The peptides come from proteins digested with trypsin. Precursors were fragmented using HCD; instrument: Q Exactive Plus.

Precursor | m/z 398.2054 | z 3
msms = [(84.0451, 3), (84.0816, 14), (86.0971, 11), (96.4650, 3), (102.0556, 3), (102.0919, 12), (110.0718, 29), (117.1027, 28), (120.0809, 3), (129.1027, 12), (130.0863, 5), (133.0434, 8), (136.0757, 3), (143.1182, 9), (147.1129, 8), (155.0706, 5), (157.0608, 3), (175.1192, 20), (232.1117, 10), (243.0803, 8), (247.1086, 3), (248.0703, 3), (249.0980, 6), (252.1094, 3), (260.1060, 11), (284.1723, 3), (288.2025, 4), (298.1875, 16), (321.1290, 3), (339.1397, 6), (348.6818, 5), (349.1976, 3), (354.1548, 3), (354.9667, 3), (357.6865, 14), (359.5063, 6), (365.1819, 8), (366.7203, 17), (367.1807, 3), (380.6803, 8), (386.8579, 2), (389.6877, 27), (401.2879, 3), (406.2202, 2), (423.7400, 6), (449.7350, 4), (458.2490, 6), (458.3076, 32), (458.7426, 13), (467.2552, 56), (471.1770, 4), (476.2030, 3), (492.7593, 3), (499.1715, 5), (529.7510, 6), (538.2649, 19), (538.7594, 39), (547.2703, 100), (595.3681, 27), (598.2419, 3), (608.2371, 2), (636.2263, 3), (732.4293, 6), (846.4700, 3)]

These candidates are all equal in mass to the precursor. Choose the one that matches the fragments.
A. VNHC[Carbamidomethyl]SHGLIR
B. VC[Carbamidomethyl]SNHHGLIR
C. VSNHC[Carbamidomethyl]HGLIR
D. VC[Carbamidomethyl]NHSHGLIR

It's B: VC[Carbamidomethyl]SNHHGLIR. In terms of matched b and y ions, the counts are 8 for A, 14 for B, 8 for C and 10 for D.

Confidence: 99%
Fragment matches: 86.0971 [Imm-L/I], 110.0718 [Imm-H], 133.0434 [Imm-C(cam)], 175.1192 [y1+], 232.1117 [a2+], 248.0703 [int(C[Carbamidomethyl]S)], 252.1094 [int(NH)], 260.1060 [b2+], 288.2025 [y2+], 298.1875 [y5++], 321.1290 [int(SNH-H2O)], 339.1397 [int(SNH)], 365.1819 [y9+++], 366.7203 [y6++], 401.2879 [y3+], 423.7400 [y7++], 458.2490 [y8-H2O++], 458.3076 [y4+], 458.7426 [y8-NH3++], 467.2552 [y8++], 476.2030 [int(SNHH)], 499.1715 [int(C[Carbamidomethyl]SNH)], 538.2649 [y9-H2O++], 538.7594 [y9-NH3++], 547.2703 [y9++], 595.3681 [y5+], 598.2419 [b5+], 732.4293 [y6+], 846.4700 [y7+]